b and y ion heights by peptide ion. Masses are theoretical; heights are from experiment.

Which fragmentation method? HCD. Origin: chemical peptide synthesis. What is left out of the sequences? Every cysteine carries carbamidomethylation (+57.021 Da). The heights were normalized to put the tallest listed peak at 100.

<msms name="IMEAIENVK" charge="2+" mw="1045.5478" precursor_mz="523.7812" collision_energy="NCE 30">
<peaks>
<peak mz="802.430" intensity="100" assignment="y7"/>
<peak mz="933.471" intensity="39" assignment="y8"/>
<peak mz="673.388" intensity="36" assignment="y6"/>
<peak mz="245.132" intensity="24" assignment="b2"/>
<peak mz="602.351" intensity="16" assignment="y5"/>
<peak mz="489.267" intensity="15" assignment="y4"/>
<peak mz="360.224" intensity="8" assignment="y3"/>
<peak mz="374.174" intensity="6" assignment="b3"/>
<peak mz="467.239" intensity="6" assignment="y8 2+"/>
<peak mz="147.113" intensity="4" assignment="y1"/>
<peak mz="445.212" intensity="4" assignment="b4"/>
<peak mz="246.181" intensity="2" assignment="y2"/>
<peak mz="301.679" intensity="1" assignment="y5 2+"/>
</peaks>
</msms>

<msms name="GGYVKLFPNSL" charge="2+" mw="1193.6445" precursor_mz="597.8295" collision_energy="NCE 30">
<peaks>
<peak mz="765.429" intensity="100" assignment="b7"/>
<peak mz="430.230" intensity="60" assignment="y4"/>
<peak mz="219.134" intensity="48" assignment="y2"/>
<peak mz="278.114" intensity="40" assignment="b3"/>
<peak mz="618.361" intensity="38" assignment="b6"/>
<peak mz="377.182" intensity="22" assignment="b4"/>
<peak mz="976.525" intensity="22" assignment="b9"/>
<peak mz="818.477" intensity="19" assignment="y7"/>
<peak mz="132.102" intensity="16" assignment="y1"/>
<peak mz="577.298" intensity="16" assignment="y5"/>
<peak mz="431.745" intensity="12" assignment="b8 2+"/>
<peak mz="532.282" intensity="11" assignment="b10 2+"/>
<peak mz="917.545" intensity="11" assignment="y8"/>
<peak mz="1063.557" intensity="7" assignment="b10"/>
<peak mz="505.277" intensity="6" assignment="b5"/>
<peak mz="862.482" intensity="6" assignment="b8"/>
<peak mz="333.177" intensity="5" assignment="y3"/>
<peak mz="115.050" intensity="2" assignment="b2"/>
<peak mz="383.218" intensity="2" assignment="b7 2+"/>
<peak mz="488.766" intensity="2" assignment="b9 2+"/>
</peaks>
</msms>

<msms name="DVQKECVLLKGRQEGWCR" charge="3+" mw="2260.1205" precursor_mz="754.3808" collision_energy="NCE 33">
<peaks>
<peak mz="895.943" intensity="100" assignment="y14 2+"/>
<peak mz="959.991" intensity="75" assignment="y15 2+"/>
<peak mz="831.422" intensity="63" assignment="y13 2+"/>
<peak mz="1024.020" intensity="27" assignment="y16 2+"/>
<peak mz="701.872" intensity="23" assignment="y11 2+"/>
<peak mz="215.103" intensity="18" assignment="b2"/>
<peak mz="175.119" intensity="17" assignment="y1"/>
<peak mz="751.406" intensity="16" assignment="y12 2+"/>
<peak mz="588.788" intensity="13" assignment="y9 2+"/>
<peak mz="645.330" intensity="12" assignment="y10 2+"/>
<peak mz="578.250" intensity="11" assignment="y4"/>
<peak mz="343.161" intensity="9" assignment="b3"/>
<peak mz="524.741" intensity="9" assignment="y8 2+"/>
<peak mz="600.299" intensity="6" assignment="b5"/>
<peak mz="835.352" intensity="4" assignment="y6"/>
<peak mz="842.446" intensity="3" assignment="b14 2+"/>
<peak mz="471.256" intensity="2" assignment="b4"/>
<peak mz="335.150" intensity="1" assignment="y2"/>
<peak mz="760.329" intensity="1" assignment="b6"/>
</peaks>
</msms>

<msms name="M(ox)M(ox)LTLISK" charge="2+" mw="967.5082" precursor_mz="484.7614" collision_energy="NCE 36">
<peaks>
<peak mz="234.145" intensity="100" assignment="y2"/>
<peak mz="561.361" intensity="54" assignment="y5"/>
<peak mz="147.113" intensity="48" assignment="y1"/>
<peak mz="347.229" intensity="37" assignment="y3"/>
<peak mz="674.445" intensity="33" assignment="y6"/>
<peak mz="295.078" intensity="32" assignment="b2"/>
<peak mz="460.313" intensity="17" assignment="y4"/>
<peak mz="509.210" intensity="13" assignment="b4"/>
<peak mz="408.162" intensity="11" assignment="b3"/>
<peak mz="411.244" intensity="6" assignment="y7 2+"/>
<peak mz="821.480" intensity="5" assignment="y7"/>
</peaks>
</msms>

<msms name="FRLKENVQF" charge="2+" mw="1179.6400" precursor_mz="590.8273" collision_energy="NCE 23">
<peaks>
<peak mz="508.288" intensity="100" assignment="b8 2+"/>
<peak mz="887.510" intensity="47" assignment="b7"/>
<peak mz="294.145" intensity="29" assignment="y2"/>
<peak mz="517.293" intensity="28" assignment="y8 2+"/>
<peak mz="674.398" intensity="9" assignment="b5"/>
<peak mz="788.441" intensity="9" assignment="b6"/>
<peak mz="444.259" intensity="8" assignment="b7 2+"/>
<peak mz="545.356" intensity="8" assignment="b4"/>
<peak mz="166.086" intensity="5" assignment="y1"/>
<peak mz="304.177" intensity="5" assignment="b2"/>
<peak mz="417.261" intensity="4" assignment="b3"/>
<peak mz="877.478" intensity="4" assignment="y7"/>
<peak mz="393.213" intensity="3" assignment="y3"/>
<peak mz="507.256" intensity="3" assignment="y4"/>
<peak mz="636.299" intensity="2" assignment="y5"/>
<peak mz="1015.568" intensity="2" assignment="b8"/>
</peaks>
</msms>

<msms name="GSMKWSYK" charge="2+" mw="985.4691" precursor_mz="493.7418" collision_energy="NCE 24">
<peaks>
<peak mz="147.113" intensity="100" assignment="y1"/>
<peak mz="583.287" intensity="81" assignment="y4"/>
<peak mz="711.382" intensity="78" assignment="y5"/>
<peak mz="421.715" intensity="71" assignment="y6 2+"/>
<peak mz="840.371" intensity="49" assignment="b7"/>
<peak mz="310.176" intensity="32" assignment="y2"/>
<peak mz="677.308" intensity="31" assignment="b6"/>
<peak mz="397.208" intensity="29" assignment="y3"/>
<peak mz="842.423" intensity="29" assignment="y6"/>
<peak mz="465.231" intensity="24" assignment="y7 2+"/>
<peak mz="145.061" intensity="20" assignment="b2"/>
<peak mz="590.276" intensity="15" assignment="b5"/>
<peak mz="356.195" intensity="14" assignment="y5 2+"/>
<peak mz="404.196" intensity="12" assignment="b4"/>
</peaks>
</msms>

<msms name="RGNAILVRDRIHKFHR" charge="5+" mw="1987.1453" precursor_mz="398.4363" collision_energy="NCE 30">
<peaks>
<peak mz="492.960" intensity="100" assignment="y11 3+"/>
<peak mz="399.210" intensity="44" assignment="b4"/>
<peak mz="175.119" intensity="33" assignment="y1"/>
<peak mz="530.655" intensity="31" assignment="y12 3+"/>
<peak mz="328.173" intensity="29" assignment="b3"/>
<peak mz="459.246" intensity="18" assignment="y3"/>
<peak mz="312.178" intensity="17" assignment="y2"/>
<peak mz="455.265" intensity="13" assignment="y10 3+"/>
<peak mz="510.643" intensity="12" assignment="b13 3+"/>
<peak mz="554.334" intensity="12" assignment="y13 3+"/>
<peak mz="214.130" intensity="9" assignment="b2"/>
<peak mz="467.944" intensity="9" assignment="b12 3+"/>
<peak mz="230.127" intensity="6" assignment="y3 2+"/>
<peak mz="422.243" intensity="5" assignment="y9 3+"/>
<peak mz="497.296" intensity="5" assignment="y7 2+"/>
<peak mz="384.563" intensity="4" assignment="b10 3+"/>
<peak mz="498.291" intensity="4" assignment="b9 2+"/>
<peak mz="512.294" intensity="4" assignment="b5"/>
<peak mz="587.341" intensity="4" assignment="y4"/>
<peak mz="611.355" intensity="4" assignment="y15 3+"/>
<peak mz="632.860" intensity="4" assignment="y9 2+"/>
<peak mz="156.593" intensity="3" assignment="y2 2+"/>
<peak mz="294.174" intensity="3" assignment="y4 2+"/>
<peak mz="331.867" intensity="3" assignment="y7 3+"/>
<peak mz="362.704" intensity="2" assignment="y5 2+"/>
<peak mz="554.810" intensity="2" assignment="y8 2+"/>
<peak mz="419.246" intensity="1" assignment="y6 2+"/>
<peak mz="592.348" intensity="1" assignment="y14 3+"/>
</peaks>
</msms>

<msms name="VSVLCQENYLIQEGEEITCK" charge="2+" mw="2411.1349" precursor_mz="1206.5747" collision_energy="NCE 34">
<peaks>
<peak mz="1206.567" intensity="100" assignment="y10"/>
<peak mz="408.191" intensity="66" assignment="y3"/>
<peak mz="1093.483" intensity="59" assignment="y9"/>
<peak mz="836.382" intensity="52" assignment="y7"/>
<peak mz="307.143" intensity="38" assignment="y2"/>
<peak mz="965.424" intensity="34" assignment="y8"/>
<peak mz="1319.651" intensity="34" assignment="y11"/>
<peak mz="521.275" intensity="27" assignment="y4"/>
<peak mz="650.318" intensity="23" assignment="y5"/>
<peak mz="286.176" intensity="17" assignment="b3"/>
<peak mz="187.108" intensity="16" assignment="b2"/>
<peak mz="1482.714" intensity="13" assignment="y12"/>
<peak mz="399.260" intensity="11" assignment="b4"/>
<peak mz="1596.757" intensity="11" assignment="y13"/>
<peak mz="147.113" intensity="5" assignment="y1"/>
<peak mz="816.392" intensity="4" assignment="b7"/>
<peak mz="930.435" intensity="4" assignment="b8"/>
<peak mz="779.360" intensity="3" assignment="y6"/>
</peaks>
</msms>

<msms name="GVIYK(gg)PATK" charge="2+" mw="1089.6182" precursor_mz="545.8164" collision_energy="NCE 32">
<peaks>
<peak mz="416.250" intensity="100" assignment="y4"/>
<peak mz="821.452" intensity="83" assignment="y6"/>
<peak mz="658.388" intensity="52" assignment="y5"/>
<peak mz="934.536" intensity="38" assignment="y7"/>
<peak mz="411.229" intensity="23" assignment="y6 2+"/>
<peak mz="467.771" intensity="20" assignment="y7 2+"/>
<peak mz="270.181" intensity="19" assignment="b3"/>
<peak mz="157.097" intensity="16" assignment="b2"/>
<peak mz="248.160" intensity="8" assignment="y2"/>
<peak mz="675.382" intensity="6" assignment="b5"/>
<peak mz="147.113" intensity="5" assignment="y1"/>
<peak mz="319.198" intensity="4" assignment="y3"/>
<peak mz="433.245" intensity="1" assignment="b4"/>
</peaks>
</msms>

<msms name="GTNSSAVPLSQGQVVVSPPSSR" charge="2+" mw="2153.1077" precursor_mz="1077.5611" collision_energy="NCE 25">
<peaks>
<peak mz="1537.833" intensity="100" assignment="y15"/>
<peak mz="543.289" intensity="42" assignment="y5"/>
<peak mz="630.321" intensity="30" assignment="y6"/>
<peak mz="617.289" intensity="24" assignment="b7"/>
<peak mz="769.420" intensity="20" assignment="y15 2+"/>
<peak mz="828.457" intensity="10" assignment="y8"/>
<peak mz="1524.802" intensity="10" assignment="b16"/>
<peak mz="1611.834" intensity="10" assignment="b17"/>
<peak mz="729.389" intensity="9" assignment="y7"/>
<peak mz="1112.606" intensity="9" assignment="y11"/>
<peak mz="1327.696" intensity="9" assignment="y13"/>
<peak mz="518.221" intensity="7" assignment="b6"/>
<peak mz="818.954" intensity="7" assignment="y16 2+"/>
<peak mz="1636.902" intensity="6" assignment="y16"/>
<peak mz="827.426" intensity="4" assignment="b9"/>
<peak mz="1326.665" intensity="4" assignment="b14"/>
<peak mz="1425.733" intensity="4" assignment="b15"/>
<peak mz="927.526" intensity="3" assignment="y9"/>
<peak mz="1042.516" intensity="3" assignment="b11"/>
<peak mz="1240.664" intensity="3" assignment="y12"/>
<peak mz="175.119" intensity="2" assignment="y1"/>
<peak mz="360.151" intensity="2" assignment="b4"/>
<peak mz="914.458" intensity="2" assignment="b10"/>
<peak mz="1227.596" intensity="2" assignment="b13"/>
<peak mz="1440.781" intensity="2" assignment="y14"/>
<peak mz="1707.939" intensity="2" assignment="y17"/>
<peak mz="446.236" intensity="1" assignment="y4"/>
</peaks>
</msms>